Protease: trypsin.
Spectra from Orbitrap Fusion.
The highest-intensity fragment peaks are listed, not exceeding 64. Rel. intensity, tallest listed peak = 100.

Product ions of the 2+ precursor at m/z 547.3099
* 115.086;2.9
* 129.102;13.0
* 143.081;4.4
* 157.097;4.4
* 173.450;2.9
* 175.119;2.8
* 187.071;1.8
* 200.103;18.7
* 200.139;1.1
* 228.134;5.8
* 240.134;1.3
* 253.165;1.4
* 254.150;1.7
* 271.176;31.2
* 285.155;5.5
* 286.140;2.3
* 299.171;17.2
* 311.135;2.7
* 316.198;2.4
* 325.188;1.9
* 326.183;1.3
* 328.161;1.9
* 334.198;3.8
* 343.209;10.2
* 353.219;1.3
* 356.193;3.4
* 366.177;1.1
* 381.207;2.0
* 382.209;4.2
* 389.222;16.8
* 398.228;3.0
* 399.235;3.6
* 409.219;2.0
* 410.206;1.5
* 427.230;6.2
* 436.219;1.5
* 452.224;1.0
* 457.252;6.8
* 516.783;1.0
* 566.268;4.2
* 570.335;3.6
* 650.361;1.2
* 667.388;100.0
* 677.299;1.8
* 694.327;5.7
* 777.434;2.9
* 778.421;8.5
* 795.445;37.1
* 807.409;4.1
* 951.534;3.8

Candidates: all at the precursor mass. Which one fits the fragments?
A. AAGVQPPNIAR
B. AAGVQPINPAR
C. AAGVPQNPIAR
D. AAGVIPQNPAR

Answer B: AAGVQPINPAR. Matched b and y fragment ions: 11 for A, 13 for B, 8 for C and 9 for D.

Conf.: almost certain, 99%
Interpreted peaks: 115.086 is a2 | 129.102 is internal-GV-CO | 143.081 is b2 | 157.097 is internal-GV | 175.119 is y1 | 200.103 is b3 | 200.139 is internal-VQ-CO | 228.134 is internal-VQ | 271.176 is a4 | 285.155 is internal-GVQ | 299.171 is b4 | 325.188 is internal-VQP | 326.183 is y3-NH3 | 334.198 is y6^2+ | 343.209 is y3 | 356.193 is internal-AGVQ | 382.209 is internal-GVQP | 398.228 is y7^2+ | 399.235 is a5 | 409.219 is b5-H2O | 410.206 is b5-NH3 | 427.230 is b5 | 457.252 is y4 | 570.335 is y5 | 650.361 is y6-NH3 | 667.388 is y6 | 778.421 is y7-NH3 | 795.445 is y7 | 951.534 is y9